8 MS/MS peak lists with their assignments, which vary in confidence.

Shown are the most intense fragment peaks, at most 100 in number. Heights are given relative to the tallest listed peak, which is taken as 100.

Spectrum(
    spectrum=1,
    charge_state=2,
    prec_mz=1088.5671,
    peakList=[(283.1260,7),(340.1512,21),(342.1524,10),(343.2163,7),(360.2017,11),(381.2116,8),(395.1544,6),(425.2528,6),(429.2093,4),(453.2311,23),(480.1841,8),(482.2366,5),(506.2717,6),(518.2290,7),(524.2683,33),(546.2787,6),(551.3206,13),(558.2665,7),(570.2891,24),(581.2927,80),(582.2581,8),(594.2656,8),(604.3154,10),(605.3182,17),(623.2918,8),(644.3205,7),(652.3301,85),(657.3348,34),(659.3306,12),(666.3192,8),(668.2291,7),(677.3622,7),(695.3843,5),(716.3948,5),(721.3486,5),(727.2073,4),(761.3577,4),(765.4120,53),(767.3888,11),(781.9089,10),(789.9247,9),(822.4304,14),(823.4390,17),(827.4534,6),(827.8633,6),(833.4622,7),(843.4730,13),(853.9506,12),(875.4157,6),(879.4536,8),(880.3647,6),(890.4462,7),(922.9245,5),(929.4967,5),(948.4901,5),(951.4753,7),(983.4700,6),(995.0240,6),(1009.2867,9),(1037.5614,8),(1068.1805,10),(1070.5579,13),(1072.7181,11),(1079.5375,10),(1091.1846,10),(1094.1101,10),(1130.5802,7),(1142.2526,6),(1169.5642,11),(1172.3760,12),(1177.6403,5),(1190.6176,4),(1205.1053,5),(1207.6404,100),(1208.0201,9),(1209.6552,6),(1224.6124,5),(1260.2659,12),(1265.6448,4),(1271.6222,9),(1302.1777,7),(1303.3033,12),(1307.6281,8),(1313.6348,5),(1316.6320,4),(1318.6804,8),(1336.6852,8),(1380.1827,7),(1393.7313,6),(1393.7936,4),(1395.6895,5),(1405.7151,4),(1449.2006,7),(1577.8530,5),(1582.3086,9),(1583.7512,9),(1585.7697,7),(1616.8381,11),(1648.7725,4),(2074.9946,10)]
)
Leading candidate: GTVHEKLKWAFNLYDINK
Confidence: 0.55
Runners-up: LM[+15.9949]EQQGTLLKRLAEADSEK [0.05]; none of these [0.40]
Peak labels (first sequence): 879.4536: y7, 652.3301: b6, 765.4120: b7, 1079.5375: y9-H2O, 1265.6448: y10-H2O, 1393.7313: b12-H2O

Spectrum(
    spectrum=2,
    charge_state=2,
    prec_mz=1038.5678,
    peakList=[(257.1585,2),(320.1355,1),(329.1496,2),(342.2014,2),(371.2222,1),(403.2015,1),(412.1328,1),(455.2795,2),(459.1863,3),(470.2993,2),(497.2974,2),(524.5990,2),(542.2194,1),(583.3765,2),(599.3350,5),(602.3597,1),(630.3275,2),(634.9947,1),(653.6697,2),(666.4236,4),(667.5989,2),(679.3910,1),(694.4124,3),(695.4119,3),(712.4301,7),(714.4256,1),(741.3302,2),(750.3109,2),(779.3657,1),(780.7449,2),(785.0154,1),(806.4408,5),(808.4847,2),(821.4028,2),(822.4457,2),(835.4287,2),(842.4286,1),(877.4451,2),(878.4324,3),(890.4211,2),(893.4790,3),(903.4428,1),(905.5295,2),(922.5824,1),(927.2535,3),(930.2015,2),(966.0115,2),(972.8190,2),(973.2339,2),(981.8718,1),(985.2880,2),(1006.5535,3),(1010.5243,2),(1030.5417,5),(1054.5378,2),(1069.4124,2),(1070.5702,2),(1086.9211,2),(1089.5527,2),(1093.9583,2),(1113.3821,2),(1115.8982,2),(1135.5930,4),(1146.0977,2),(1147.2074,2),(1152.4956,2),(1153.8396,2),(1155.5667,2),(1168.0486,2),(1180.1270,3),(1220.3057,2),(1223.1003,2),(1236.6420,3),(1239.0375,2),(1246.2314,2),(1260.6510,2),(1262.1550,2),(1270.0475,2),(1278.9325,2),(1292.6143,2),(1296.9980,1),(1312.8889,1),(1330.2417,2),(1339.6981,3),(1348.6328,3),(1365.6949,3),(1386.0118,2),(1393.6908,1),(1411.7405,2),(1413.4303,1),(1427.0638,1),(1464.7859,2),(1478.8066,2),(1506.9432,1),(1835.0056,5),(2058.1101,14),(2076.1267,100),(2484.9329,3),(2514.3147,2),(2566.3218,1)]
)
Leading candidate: ELKDLLQTELSGFLDVQK
Confidence: 0.90
Runners-up: none in contention
Monoisotopic mass: 2075.1150 Da
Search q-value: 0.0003
Peak labels: 602.3597: y5, 806.4408: y7, 893.4790: y8, 1006.5535: y9, 1135.5930: y10, 1236.6420: y11, 371.2222: b3, 599.3350: b5, 712.4301: b6, 1070.5702: b9, 257.1585: y2-H2O, 694.4124: b6-H2O, 2076.1267: p

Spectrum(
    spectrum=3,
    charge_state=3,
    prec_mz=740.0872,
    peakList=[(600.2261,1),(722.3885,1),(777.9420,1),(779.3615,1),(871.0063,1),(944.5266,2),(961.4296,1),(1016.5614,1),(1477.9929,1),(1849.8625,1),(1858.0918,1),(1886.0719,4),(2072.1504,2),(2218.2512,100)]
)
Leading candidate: RRPILPPTSPSPSPALAFWK
Confidence: 0.60
Runners-up: none of these [0.40]
Peak labels: 1016.5614: y9, 777.9420: b15++, 1886.0719: b18, 2072.1504: b19, 944.5266: y18-H2O++, 2218.2512: p

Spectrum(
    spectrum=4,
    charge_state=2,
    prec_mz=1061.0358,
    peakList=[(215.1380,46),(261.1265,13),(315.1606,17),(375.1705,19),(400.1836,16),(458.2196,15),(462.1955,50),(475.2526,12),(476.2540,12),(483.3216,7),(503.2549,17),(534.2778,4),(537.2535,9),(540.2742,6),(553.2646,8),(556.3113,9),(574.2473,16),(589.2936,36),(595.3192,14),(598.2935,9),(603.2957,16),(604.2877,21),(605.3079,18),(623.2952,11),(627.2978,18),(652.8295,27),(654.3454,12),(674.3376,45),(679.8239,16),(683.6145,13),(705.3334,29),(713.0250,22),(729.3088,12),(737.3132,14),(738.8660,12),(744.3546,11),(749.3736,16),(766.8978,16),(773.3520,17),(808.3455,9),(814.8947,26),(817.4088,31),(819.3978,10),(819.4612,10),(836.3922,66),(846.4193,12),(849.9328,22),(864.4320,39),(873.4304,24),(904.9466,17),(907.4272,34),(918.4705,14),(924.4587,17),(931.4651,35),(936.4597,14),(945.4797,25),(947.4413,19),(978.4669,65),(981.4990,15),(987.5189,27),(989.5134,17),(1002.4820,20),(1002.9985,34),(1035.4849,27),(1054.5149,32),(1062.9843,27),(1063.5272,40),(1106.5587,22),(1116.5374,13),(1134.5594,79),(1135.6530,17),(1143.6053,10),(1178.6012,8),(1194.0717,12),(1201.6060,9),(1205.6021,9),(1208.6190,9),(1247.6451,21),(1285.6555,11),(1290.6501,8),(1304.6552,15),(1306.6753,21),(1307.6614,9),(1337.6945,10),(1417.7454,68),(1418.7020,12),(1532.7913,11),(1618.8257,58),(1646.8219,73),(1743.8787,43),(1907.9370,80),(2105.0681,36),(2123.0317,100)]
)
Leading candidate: AVEHADGGVAAGVAVLDNPYPV
Confidence: 0.99
Runners-up: none in contention
Monoisotopic mass: 2120.0538 Da
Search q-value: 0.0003
Peak labels: 215.1380: y2, 475.2526: y4, 589.2936: y5, 817.4088: y7, 987.5189: y9, 1143.6053: y11, 1285.6555: y13, 737.3132: b8, 836.3922: b9, 907.4272: b10, 978.4669: b11, 1035.4849: b12, 1134.5594: b13, 1205.6021: b14, 603.2957: b14++, 1304.6552: b15, 652.8295: b15++, 1417.7454: b16, 1532.7913: b17, 766.8978: b17++, 1646.8219: b18, 1743.8787: b19, 1002.4820: b21++, 1116.5374: b13-H2O, 814.8947: b18-H2O++, 1106.5587: a13, 1618.8257: a18

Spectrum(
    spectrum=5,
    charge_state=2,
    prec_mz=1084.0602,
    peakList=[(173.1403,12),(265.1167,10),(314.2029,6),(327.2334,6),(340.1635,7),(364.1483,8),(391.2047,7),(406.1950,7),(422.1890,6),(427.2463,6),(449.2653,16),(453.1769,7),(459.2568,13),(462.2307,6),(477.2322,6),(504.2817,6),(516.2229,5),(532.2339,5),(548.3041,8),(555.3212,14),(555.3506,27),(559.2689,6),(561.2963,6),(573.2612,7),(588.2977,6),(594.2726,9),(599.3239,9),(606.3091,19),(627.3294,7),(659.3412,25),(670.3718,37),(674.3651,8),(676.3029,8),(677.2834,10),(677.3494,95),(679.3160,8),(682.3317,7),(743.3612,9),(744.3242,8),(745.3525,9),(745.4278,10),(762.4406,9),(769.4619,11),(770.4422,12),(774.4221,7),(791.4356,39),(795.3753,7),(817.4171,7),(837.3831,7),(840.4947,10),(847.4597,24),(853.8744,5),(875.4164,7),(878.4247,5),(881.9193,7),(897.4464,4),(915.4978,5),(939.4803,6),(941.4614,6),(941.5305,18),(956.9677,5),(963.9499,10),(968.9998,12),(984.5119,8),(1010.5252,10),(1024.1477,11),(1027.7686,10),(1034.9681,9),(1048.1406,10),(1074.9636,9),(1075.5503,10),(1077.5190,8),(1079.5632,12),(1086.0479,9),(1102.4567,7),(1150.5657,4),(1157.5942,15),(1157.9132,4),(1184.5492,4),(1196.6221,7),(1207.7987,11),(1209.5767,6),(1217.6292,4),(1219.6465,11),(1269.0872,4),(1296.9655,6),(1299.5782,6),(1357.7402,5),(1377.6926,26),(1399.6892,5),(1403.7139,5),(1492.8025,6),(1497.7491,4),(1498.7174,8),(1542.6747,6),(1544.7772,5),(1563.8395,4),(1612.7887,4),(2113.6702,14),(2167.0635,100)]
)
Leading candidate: SLLYEAIGYSETAVDPTLPK
Confidence: 0.99
Runners-up: none in contention
Monoisotopic mass: 2166.1096 Da
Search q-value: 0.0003
Peak labels: 555.3506: y5, 670.3718: y6, 840.4947: y8, 941.5305: y9, 1157.5942: y11, 1377.6926: y13, 314.2029: b3, 606.3091: b5, 677.3494: b6, 847.4597: b8, 1010.5252: b9, 1497.7491: b14, 1612.7887: b15, 1544.7772: y15-NH3, 459.2568: b4-H2O, 588.2977: b5-H2O, 659.3412: b6-H2O, 1075.5503: p-NH3++, 364.1483: int. YEA, 406.1950: int. LYE, 477.2322: int. LYEA

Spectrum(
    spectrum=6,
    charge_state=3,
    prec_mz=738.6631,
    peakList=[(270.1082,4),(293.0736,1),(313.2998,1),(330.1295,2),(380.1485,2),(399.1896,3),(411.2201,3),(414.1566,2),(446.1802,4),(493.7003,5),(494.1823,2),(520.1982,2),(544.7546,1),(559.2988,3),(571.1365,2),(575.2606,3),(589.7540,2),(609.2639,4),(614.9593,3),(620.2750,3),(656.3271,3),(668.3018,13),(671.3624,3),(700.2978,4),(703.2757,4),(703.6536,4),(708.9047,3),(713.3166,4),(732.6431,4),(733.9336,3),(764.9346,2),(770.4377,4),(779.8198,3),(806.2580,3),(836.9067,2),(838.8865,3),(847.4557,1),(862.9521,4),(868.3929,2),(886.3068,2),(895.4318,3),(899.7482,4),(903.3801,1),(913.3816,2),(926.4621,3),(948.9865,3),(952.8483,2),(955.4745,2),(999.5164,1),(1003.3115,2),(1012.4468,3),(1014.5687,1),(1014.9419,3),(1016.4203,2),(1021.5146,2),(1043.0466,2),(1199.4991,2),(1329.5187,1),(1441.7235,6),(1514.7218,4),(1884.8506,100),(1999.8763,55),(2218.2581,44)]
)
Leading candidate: DVDPDC[+57.0215]AQHYQDVLFYTK
Confidence: 0.90
Runners-up: none in contention
Monoisotopic mass: 2212.9735 Da
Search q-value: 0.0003
Peak labels: 411.2201: y3, 770.4377: y6, 1441.7235: y11, 836.9067: y13++, 1884.8506: y15, 1999.8763: y16, 330.1295: b3, 1329.5187: b11

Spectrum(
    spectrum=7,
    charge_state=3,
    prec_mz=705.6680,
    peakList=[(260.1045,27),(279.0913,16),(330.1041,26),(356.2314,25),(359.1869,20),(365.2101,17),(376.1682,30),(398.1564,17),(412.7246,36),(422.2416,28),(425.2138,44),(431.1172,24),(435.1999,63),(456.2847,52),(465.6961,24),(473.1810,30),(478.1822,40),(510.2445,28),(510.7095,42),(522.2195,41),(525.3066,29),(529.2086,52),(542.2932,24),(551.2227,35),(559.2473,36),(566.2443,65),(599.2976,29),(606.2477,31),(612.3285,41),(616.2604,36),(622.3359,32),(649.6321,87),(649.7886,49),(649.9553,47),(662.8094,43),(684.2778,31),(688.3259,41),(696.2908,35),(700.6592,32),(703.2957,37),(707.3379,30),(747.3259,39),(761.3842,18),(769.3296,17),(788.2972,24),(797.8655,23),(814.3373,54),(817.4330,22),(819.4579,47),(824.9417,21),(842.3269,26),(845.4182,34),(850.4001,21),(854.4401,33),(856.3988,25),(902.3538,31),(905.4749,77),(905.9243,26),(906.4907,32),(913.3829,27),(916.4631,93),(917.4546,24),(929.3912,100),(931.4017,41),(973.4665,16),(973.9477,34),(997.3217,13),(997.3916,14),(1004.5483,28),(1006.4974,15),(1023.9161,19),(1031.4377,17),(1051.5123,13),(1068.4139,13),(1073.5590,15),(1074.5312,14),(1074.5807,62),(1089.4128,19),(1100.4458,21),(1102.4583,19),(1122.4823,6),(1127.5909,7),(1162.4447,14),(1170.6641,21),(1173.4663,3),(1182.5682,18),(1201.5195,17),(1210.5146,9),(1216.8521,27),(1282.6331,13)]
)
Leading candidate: AVAAAHTFFVGNPEHMEMR
Confidence: 0.99
Runners-up: none in contention
Monoisotopic mass: 2113.9826 Da
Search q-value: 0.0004
Peak labels: 435.1999: y3, 566.2443: y4, 703.2957: y5, 929.3912: y7, 522.2195: y8++, 1100.4458: y9, 747.3259: y12++, 797.8655: y13++, 622.3359: b7, 916.4631: b9, 814.3373: y6-H2O

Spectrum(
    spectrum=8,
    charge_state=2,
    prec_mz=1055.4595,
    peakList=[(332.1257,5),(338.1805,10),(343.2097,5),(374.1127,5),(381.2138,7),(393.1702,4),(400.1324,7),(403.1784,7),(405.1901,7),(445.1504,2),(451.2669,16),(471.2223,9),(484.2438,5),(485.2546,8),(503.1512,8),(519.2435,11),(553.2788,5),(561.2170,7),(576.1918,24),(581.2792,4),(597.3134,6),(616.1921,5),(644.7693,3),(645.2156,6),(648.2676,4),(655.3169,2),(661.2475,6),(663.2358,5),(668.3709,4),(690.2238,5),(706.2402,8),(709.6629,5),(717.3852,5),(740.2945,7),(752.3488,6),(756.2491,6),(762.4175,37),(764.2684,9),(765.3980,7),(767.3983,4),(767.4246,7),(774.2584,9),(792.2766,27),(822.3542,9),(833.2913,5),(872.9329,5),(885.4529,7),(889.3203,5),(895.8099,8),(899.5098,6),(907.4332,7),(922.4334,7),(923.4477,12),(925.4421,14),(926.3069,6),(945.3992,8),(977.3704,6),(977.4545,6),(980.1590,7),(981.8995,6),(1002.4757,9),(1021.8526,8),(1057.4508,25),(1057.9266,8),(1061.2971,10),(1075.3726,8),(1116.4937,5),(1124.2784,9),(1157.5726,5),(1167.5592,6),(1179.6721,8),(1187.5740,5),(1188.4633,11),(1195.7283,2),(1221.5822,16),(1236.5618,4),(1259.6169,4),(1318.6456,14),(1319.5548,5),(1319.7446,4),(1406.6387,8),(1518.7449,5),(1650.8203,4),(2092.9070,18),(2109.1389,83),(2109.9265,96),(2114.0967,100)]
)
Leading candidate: MAEDEESPGELC[+57.0215]PDVLYR
Confidence: 0.98
Runners-up: none in contention
Monoisotopic mass: 2108.9031 Da
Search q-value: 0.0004
Peak labels: 338.1805: y2, 451.2669: y3, 762.4175: y6, 922.4334: y7, 1221.5822: y10, 1318.6456: y11, 332.1257: b3, 576.1918: b5, 792.2766: b7, 889.3203: b8, 1075.3726: b10, 1188.4633: b11, 945.3992: y16-H2O++, 774.2584: b7-H2O, 764.2684: a7

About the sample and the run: Species sampled: Mus musculus. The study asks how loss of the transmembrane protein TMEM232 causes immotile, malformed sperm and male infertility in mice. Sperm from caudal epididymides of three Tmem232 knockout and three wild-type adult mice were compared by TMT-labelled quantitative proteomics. Proteolysis was carried out with trypsin. Note that the instrument was timsTOF Pro. The software merged each recognised isotope cluster into one peak at charge 1.